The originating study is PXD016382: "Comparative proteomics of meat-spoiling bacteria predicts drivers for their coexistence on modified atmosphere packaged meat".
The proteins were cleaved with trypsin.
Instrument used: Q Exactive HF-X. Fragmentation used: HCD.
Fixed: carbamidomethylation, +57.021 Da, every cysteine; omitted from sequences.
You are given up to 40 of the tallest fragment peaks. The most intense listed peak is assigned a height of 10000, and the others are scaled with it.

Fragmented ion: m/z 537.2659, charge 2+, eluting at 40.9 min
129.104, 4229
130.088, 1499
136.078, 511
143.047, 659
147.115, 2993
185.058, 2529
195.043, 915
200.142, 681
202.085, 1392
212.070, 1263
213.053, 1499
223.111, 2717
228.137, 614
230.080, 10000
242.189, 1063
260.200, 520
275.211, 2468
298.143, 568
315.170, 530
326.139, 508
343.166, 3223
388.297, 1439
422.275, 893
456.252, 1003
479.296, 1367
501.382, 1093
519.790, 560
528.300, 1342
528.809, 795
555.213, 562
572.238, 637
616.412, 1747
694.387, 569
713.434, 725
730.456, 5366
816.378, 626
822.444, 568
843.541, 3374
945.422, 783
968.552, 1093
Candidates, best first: not identified
Measured neutral mass: 1072.517 Da